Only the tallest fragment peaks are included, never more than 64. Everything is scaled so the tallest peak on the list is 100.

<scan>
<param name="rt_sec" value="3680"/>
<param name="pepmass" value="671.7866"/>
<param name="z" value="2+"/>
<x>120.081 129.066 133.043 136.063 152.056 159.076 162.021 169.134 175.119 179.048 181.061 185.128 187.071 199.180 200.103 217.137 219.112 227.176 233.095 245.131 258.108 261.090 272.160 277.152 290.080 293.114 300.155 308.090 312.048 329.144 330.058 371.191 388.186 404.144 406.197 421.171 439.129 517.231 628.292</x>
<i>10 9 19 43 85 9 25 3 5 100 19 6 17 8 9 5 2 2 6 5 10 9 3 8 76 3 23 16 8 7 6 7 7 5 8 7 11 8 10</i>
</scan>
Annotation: y1 179.048, y2 308.090, y3 439.129, b2 187.071, b3 300.155, b4 371.191, b6 628.292, y2-H2O 290.080, a2 159.076, a3 272.160, int AL 185.128, int AQ 200.103, int LM-CO 217.137, int ME-CO 233.095, int LM 245.131, int QE 258.108, int ME 261.090, int YL 277.152, int EY 293.114, int AQE 329.144, int EYL-H2O 388.186, int EYL 406.197, int QEY 421.171, Imm-C(cam) 133.043
Top hit: DALAQEYLMEC[Carbamidomethyl] (prob. 0.99)
Monoisotopic mass: 1341.5581 Da
Backbone bonds with an ion: 7 of 10
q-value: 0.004
Source protein: Vacuolar protein sorting-associated protein 35 (VPS35, Q96QK1)
Protein positions: 255-265
Organism: Homo sapiens
Observed mass: 1341.559 Da

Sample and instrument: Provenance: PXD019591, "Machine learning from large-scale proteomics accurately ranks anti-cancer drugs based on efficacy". Sampled organism(s): Homo sapiens. Conditions of this sample: material: cancer cell line. The enzyme used for digestion was trypsin. The mass spectrometer used for acquisition was Q Exactive Plus.